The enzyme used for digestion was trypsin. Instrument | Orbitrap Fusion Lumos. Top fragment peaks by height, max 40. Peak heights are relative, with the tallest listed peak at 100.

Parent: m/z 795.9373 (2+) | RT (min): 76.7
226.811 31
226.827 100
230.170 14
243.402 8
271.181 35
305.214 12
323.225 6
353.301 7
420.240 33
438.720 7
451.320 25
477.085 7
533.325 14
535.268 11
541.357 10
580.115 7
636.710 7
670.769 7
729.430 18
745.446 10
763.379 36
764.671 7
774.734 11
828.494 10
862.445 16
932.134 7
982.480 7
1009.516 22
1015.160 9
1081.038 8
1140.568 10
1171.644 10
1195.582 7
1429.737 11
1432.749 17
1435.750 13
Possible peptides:
- [TMTpro]-N[Deamidated]DIDVFMK[TMTpro], probability 0.99
Modified residues: a TMTpro tag on the N-terminus, deamidation on N1 and a TMTpro tag on K8
Calculated monoisotopic mass: 1589.8620 Da
Matched intensity: 35%
Cleavages seen: 6 of 7
Measured neutral mass: 1589.860 Da
Order not shown by the fragments: I3-D4
Peak annotations:
* 305.214 = whole tag
* 420.240 = b1
* 451.320 = y1
* 535.268 = b2
* 729.430 = y3
* 763.379 = b4
* 828.494 = y4
* 862.445 = b5
* 1009.516 = b6
* 1140.568 = b7
* 1171.644 = y7